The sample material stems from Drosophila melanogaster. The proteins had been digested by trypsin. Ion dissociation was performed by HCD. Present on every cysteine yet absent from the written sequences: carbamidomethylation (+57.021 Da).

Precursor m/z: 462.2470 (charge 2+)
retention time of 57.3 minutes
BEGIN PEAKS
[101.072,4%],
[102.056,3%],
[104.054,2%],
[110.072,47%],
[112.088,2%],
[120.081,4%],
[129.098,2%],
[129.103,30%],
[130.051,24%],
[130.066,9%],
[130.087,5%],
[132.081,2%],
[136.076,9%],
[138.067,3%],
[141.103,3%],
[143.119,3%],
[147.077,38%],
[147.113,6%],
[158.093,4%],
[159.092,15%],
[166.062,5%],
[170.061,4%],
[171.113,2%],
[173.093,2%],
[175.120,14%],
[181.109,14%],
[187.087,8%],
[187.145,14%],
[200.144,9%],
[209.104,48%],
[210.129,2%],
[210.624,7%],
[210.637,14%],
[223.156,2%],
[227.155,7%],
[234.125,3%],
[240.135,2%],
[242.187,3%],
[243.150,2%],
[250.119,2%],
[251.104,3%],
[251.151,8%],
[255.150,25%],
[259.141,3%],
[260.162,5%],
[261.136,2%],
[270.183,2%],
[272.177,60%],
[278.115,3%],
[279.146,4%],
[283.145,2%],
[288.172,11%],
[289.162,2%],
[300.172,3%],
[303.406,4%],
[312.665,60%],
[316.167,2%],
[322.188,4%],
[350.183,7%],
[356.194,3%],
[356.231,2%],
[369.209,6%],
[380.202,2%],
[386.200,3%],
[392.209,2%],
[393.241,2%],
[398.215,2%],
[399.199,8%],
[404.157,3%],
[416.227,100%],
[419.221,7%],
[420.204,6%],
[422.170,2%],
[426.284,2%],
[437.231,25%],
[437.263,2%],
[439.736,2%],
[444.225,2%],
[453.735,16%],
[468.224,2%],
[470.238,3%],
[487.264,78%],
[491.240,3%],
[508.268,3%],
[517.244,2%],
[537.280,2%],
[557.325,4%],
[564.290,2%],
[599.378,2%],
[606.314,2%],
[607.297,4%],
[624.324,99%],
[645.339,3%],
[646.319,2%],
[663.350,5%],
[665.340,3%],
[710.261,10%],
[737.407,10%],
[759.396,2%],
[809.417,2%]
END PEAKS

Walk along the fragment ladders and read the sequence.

From precursor m/z 462.2470 and charge 2+, the neutral mass comes to 922.479 Da.

y ladder as read from the C-terminus, with water plus a proton (19.018) as the base:
y1 175.120: +156.102 = R
y(n) 416.227: +241.107 = a stretch of undetermined residues
y(n) 487.264: +71.037 = A
y(n) 624.324: +137.060 = H
y(n) 737.407: +113.083 = L/I
Going from the last y ion to the whole peptide (MH+): 186.08 = W

For the b series, read from the N-terminus and start from a proton (1.007):
b2 300.172: +299.165 = possibly L/I + W (order not shown)
b3 437.231: +137.059 = H
b4 508.268: +71.037 = A

Putting the steps together: WLHA[241.107]R. This is not a full sequence. L is written for L/I.

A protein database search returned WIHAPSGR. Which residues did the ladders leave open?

241.107 = PSG (calculated 241.106)
Its calculated mass is 922.477 Da, and the precursor gives 922.479.

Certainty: 99%
Identified fragments: 110.072 -> immonium H | 112.088 -> immonium R-NH3 | 158.093 -> y1-NH3 | 159.092 -> immonium W | 175.120 -> y1 | 181.109 -> int. HA-CO | 209.104 -> int. HA | 223.156 -> int. IH-CO | 251.151 -> int. IH | 272.177 -> a2 | 300.172 -> b2 | 312.665 -> y6 2+ | 322.188 -> int. IHA | 369.209 -> y7 2+ | 398.215 -> y4-H2O | 399.199 -> y4-NH3 | 416.227 -> y4 | 419.221 -> b3-H2O | 437.231 -> b3 | 453.735 -> precursor-NH3 2+ | 470.238 -> y5-NH3 | 487.264 -> y5 | 508.268 -> b4 | 606.314 -> y6-H2O | 607.297 -> y6-NH3 | 624.324 -> y6 | 737.407 -> y7